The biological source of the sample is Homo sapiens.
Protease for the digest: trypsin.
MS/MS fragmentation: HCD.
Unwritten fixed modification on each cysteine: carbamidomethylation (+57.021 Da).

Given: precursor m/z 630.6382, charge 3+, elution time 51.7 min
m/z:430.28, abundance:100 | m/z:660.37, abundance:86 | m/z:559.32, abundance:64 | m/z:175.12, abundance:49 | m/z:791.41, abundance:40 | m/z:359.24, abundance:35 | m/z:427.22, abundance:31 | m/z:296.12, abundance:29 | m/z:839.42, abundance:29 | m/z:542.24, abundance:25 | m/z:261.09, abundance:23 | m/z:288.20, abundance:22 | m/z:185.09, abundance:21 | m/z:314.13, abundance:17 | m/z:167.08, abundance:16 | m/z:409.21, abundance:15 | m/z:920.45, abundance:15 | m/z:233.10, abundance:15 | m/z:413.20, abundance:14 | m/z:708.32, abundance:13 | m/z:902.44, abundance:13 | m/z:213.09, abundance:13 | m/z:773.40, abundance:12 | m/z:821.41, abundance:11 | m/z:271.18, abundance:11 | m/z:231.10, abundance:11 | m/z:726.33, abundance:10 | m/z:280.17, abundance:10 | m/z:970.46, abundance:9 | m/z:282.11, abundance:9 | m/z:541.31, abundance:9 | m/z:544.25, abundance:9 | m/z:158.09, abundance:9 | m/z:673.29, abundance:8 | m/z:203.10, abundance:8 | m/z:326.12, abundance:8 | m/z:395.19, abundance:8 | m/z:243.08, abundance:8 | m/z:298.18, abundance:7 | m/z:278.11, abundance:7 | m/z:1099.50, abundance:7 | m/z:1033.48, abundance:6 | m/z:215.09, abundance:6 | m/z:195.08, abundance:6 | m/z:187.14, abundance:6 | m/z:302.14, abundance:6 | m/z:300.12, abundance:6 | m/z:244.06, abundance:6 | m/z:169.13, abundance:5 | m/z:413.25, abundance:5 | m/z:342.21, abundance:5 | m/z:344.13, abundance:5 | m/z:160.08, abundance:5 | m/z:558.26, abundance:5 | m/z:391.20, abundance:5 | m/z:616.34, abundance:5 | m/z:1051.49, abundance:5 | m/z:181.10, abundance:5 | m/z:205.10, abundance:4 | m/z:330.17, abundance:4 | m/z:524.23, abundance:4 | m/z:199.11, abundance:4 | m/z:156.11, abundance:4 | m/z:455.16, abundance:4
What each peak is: 175.12 [y1] | 288.20 [y2] | 359.24 [y3] | 430.28 [y4] | 559.32 [y5] | 280.17 [y5++] | 660.37 [y6] | 791.41 [y7] | 920.45 [y8] | 1051.49 [y9] | 213.09 [b2] | 314.13 [b3] | 427.22 [b4] | 542.24 [b5] | 726.33 [b7] | 839.42 [b8] | 970.46 [b9] | 1099.50 [b10] | 158.09 [y1-NH3] | 271.18 [y2-NH3] | 342.21 [y3-NH3] | 413.25 [y4-NH3] | 541.31 [y5-H2O] | 773.40 [y7-H2O] | 902.44 [y8-H2O] | 1033.48 [y9-H2O] | 195.08 [b2-H2O] | 296.12 [b3-H2O] | 409.21 [b4-H2O] | 524.23 [b5-H2O] | 708.32 [b7-H2O] | 821.41 [b8-H2O] | 185.09 [a2] | 181.10 [internal PT-H2O] | 199.11 [internal PT] | 203.10 [internal TE-CO] | 205.10 [internal MT-CO] | 215.09 [internal MT-H2O] | 231.10 [internal TE] | 233.10 [internal MT] | 243.08 [internal ME-H2O] | 261.09 [internal ME] | 282.11 [internal DPS-H2O] | 298.18 [internal PSL] | 300.12 [internal DPS] | 302.14 [internal TEA] | 330.17 [internal TLD] | 413.20 [internal LDPS] | 558.26 [internal PSLME]
Peptide candidates: {"DPTLDPSLMEMTEAALR": "very strong"}
Molecular formula: C79H132N20O29S2 | Calculated monoisotopic mass: 1888.8911 Da | Error: +0.9 ppm | Order not fixed by the main ion series: D1-P2, P6-S7